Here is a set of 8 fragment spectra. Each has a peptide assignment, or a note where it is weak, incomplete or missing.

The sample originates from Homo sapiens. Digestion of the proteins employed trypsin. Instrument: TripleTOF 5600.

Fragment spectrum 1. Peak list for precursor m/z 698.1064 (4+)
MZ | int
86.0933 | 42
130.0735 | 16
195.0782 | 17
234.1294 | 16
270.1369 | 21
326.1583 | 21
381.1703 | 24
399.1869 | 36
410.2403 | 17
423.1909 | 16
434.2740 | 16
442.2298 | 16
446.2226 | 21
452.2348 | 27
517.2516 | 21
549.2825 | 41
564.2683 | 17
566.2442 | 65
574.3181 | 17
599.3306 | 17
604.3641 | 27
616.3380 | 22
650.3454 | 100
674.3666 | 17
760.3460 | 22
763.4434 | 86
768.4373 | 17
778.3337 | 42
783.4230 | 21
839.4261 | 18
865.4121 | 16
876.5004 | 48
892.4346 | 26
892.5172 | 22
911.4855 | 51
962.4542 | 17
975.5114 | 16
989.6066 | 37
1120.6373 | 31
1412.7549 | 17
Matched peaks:
549.2825 → y5
650.3454 → y6 +T
876.5004 → y8 +LL
989.6066 → y9 +L
1120.6373 → y10 +M
1412.7549 → y12 +YE
381.1703 → b3 +GHW
566.2442 → b5 +AN
778.3337 → b7 +PD
962.4542 → b9 +LA
616.3380 → y11-H2O 2+
Best hit: GHWANPDLASSLQYEMLLLTDSISK - 0.90
Calculated mass: 2788.3742 Da | Precursor neutral mass: 2788.396 Da

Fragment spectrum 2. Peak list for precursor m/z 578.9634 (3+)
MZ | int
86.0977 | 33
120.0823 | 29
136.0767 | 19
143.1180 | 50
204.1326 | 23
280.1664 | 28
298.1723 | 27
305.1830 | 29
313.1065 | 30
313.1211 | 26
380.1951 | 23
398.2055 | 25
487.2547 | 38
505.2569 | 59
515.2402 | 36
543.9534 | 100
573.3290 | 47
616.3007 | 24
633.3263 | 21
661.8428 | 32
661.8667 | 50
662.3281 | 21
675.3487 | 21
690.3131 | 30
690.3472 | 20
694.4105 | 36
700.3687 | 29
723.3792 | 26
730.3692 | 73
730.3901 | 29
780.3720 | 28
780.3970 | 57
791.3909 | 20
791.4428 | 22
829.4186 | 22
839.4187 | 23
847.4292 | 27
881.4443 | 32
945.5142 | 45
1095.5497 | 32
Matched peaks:
204.1326 → y2 +GK
305.1830 → y3 +T
505.2569 → y5 +EA
633.3263 → y6 +Q
780.3970 → y7 +F
881.4443 → y8 +T
1095.5497 → y10 +TL
487.2547 → y5-H2O
616.3007 → y6-NH3
723.3792 → b8-H2O
86.0977 → imm. L/I
120.0823 → imm. F
Best hit: EGGSIPVTLTFQEATGK - 0.90
Calculated mass: 1733.8836 Da | Precursor neutral mass: 1733.868 Da

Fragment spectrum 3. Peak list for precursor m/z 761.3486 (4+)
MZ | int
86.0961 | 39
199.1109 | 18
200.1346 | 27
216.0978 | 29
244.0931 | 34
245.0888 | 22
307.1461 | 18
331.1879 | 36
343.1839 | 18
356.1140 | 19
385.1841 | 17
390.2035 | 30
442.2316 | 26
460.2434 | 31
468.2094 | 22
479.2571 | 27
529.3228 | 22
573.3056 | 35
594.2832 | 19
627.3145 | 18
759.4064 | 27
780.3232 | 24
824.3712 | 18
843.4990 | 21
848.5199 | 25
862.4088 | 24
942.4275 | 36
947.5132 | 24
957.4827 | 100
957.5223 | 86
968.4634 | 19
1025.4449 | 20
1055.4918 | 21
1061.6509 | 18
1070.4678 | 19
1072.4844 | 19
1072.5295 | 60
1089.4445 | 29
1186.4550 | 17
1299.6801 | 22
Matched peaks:
460.2434 → y4
759.4064 → y6 +WI
957.5223 → y8 +PT
479.2571 → y8 2+
1072.5295 → y9 +D
1299.6801 → y11 +NI
244.0931 → b2 +EN
780.3232 → b13 2+
442.2316 → y4-H2O
1055.4918 → y9-NH3
468.2094 → b4-H2O
216.0978 → a2
627.3145 → int(PTWIE)
86.0961 → imm. L/I
Best hit: ENIEKDEDDVDQELANIDPTWIESPK - 0.90
Calculated mass: 3041.3989 Da | Precursor neutral mass: 3041.365 Da

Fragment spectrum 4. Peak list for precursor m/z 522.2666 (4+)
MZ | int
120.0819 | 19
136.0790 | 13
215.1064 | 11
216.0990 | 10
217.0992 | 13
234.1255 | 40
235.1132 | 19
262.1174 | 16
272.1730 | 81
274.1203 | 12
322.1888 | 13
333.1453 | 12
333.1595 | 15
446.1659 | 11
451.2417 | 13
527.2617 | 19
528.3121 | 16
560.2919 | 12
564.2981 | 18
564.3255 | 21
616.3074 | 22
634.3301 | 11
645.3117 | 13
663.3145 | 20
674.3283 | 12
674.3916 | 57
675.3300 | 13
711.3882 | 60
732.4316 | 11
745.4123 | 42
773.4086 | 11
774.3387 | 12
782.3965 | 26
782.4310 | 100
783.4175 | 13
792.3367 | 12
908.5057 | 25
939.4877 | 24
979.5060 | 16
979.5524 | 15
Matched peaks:
674.3916 → y7
745.4123 → y8 +A
908.5057 → y9 +Y
979.5060 → y10 +A
783.4175 → y15 2+
235.1132 → b2 +SF
634.3301 → b6
217.0992 → b2-H2O
616.3074 → b6-H2O
216.0990 → int(AGS)
333.1595 → int(FAN)
120.0819 → imm. F
136.0790 → imm. Y
Best hit: SFANTLVDVC[Carbamidomethyl]AYAGSGNVLK - 0.90
Calculated mass: 2085.0201 Da | Precursor neutral mass: 2085.037 Da

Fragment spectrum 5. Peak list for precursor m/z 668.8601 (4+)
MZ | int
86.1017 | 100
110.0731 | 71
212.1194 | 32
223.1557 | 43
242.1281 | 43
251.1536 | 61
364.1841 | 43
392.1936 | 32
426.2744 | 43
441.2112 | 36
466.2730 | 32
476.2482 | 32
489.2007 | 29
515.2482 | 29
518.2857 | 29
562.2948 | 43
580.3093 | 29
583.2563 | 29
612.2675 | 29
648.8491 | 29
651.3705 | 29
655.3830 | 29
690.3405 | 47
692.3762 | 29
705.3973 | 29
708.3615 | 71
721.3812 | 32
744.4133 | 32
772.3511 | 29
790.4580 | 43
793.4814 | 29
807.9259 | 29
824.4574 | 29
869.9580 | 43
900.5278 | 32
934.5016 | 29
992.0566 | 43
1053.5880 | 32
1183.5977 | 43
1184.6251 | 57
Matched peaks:
1184.6251 → y10
869.9580 → y16 2+
580.3093 → y16 3+
251.1536 → b2 +HL
708.3615 → b6
934.5016 → b8 +II
364.1841 → b3-H2O
562.2948 → b5-H2O
690.3405 → b6-H2O
223.1557 → a2
110.0731 → imm. H
Best hit: HLMPTQIIPGSVLTDLLDAMHTLR - 0.60
Precursor neutral mass: 2671.411 Da

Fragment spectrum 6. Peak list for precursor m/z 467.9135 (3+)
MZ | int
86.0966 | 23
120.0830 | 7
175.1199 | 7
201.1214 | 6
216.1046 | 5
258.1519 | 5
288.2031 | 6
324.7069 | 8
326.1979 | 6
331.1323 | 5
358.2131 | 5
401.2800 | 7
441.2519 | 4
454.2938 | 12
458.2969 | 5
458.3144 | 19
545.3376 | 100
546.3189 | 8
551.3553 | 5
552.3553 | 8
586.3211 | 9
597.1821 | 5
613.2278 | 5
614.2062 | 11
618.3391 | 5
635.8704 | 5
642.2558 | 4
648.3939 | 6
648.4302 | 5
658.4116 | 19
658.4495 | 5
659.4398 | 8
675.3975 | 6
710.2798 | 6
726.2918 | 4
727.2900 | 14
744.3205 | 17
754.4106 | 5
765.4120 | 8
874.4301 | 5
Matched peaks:
175.1199 → y1 +R
288.2031 → y2 +L
401.2800 → y3 +I
458.3144 → y4 +G
545.3376 → y5 +S
658.4116 → y6 +I
744.3205 → b7
613.2278 → b6-H2O
614.2062 → b6-NH3
726.2918 → b7-H2O
727.2900 → b7-NH3
201.1214 → int(IS)
86.0966 → imm. L/I
Best hit: TNDQDGLISGILR - 0.99
Calculated mass: 1400.7260 Da | Precursor neutral mass: 1400.719 Da

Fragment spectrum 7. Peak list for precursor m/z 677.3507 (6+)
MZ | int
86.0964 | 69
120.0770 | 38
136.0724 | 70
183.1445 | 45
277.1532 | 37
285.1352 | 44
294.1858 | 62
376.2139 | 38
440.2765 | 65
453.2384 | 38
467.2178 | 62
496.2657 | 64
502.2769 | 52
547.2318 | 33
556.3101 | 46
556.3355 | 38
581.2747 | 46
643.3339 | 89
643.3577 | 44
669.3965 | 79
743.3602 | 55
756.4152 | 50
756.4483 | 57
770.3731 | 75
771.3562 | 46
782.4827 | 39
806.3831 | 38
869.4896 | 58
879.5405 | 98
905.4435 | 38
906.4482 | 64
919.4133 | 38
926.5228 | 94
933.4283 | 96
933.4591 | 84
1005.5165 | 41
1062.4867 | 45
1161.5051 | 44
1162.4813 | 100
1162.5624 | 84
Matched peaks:
294.1858 → y2 +FK
556.3101 → y4 +YV
669.3965 → y5 +L
782.4827 → y6 +I
879.5405 → y7 +P
440.2765 → y7 2+
770.3731 → b7
933.4283 → b8 +Y
467.2178 → b8 2+
581.2747 → b10 2+ +VE
277.1532 → y2-NH3
86.0964 → imm. L/I
Best hit: VMDRPGNYVEPTIVTGLGHDASIAHTETFAPILYVFK - 0.60
Precursor neutral mass: 4058.061 Da

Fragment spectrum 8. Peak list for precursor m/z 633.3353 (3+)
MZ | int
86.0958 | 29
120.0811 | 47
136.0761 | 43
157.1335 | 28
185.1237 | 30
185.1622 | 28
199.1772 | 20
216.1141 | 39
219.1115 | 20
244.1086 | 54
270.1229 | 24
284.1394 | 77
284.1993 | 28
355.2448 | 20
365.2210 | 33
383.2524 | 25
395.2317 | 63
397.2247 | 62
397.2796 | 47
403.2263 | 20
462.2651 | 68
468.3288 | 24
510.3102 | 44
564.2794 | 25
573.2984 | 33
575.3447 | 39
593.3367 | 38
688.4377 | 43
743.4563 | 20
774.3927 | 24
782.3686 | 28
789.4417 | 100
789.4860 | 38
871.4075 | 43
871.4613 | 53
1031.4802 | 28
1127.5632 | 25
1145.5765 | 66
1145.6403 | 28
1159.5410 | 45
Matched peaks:
365.2210 → y3 +FAK
593.3367 → y5 +DI
789.4417 → y7 +PV
395.2317 → y7 2+
1145.5765 → y11
573.2984 → y11 2+
244.1086 → b2 +GW
1127.5632 → y11-H2O
216.1141 → a2
397.2247 → int(PWL)
510.3102 → int(PWLL)
86.0958 → imm. L/I
120.0811 → imm. F
Best hit: GWPWLLPDGSPVDIFAK - 0.90
Calculated mass: 1896.9774 Da | Precursor neutral mass: 1896.984 Da